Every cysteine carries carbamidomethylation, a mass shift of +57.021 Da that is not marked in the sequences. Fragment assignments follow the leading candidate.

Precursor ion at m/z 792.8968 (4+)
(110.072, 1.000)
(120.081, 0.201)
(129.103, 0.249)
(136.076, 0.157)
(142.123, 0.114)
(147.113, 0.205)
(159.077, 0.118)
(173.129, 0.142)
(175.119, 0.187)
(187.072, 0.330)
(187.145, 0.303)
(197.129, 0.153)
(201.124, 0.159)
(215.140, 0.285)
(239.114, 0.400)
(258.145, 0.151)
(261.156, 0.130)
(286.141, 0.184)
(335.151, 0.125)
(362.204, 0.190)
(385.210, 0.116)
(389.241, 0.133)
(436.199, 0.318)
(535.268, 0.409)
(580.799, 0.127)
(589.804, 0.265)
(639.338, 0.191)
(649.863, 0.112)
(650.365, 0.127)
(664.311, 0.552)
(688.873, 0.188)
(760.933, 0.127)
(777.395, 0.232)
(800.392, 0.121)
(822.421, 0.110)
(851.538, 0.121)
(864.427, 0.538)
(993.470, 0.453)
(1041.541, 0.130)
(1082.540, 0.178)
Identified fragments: 175.119 (y1 +R); 335.151 (y2 +C); 436.199 (y3 +T); 535.268 (y4 +V); 664.311 (y5 +E); 777.395 (y6 +L); 864.427 (y7 +S); 993.470 (y8 +E); 239.114 (b2 +HT); 800.392 (b7); 1041.541 (b9 +LQ); 589.804 (b10^2+ +H); 639.338 (b11^2+ +V); 688.873 (b12^2+ +V); 580.799 (b10-H2O^2+); 159.077 (int TG); 173.129 (int SL-CO); 201.124 (int SL); 110.072 (immonium H); 136.076 (immonium Y)
Best hit: HTGYVIELQHVVK[GG]GPSGCVESLEVTCR
ID confidence: 99%
Other contenders: none
Modified residues: a diglycine remnant of ubiquitin on K13 | Chemical formula: C135H218N40O44S2 | Precursor mass error: +2.8 ppm | Bond coverage: 14 of 26 | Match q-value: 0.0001 | Species: Homo sapiens | Precursor neutral mass: 3167.558 Da | Stretches of unproven order: H1-T2, G3-E7, L8-Q9, K13-V19

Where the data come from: Organism: Homo sapiens. The study develops a data-independent acquisition workflow for antibody-enriched diGly (ubiquitin remnant) peptides and applies it to TNF signaling and the circadian ubiquitinome in human cell lines. The sample: strain: U2OS; material: cells; treatment: MG132 (proteasome inhibitor); dose: 10 µM; time: 4 h; medium: DMEM with 10% fetal bovine serum; extract: diGly (K-ε-GG) antibody enrichment; fraction: pool P1. Protein digestion was performed with trypsin. Fragmentation was carried out by HCD, with Q Exactive as the instrument.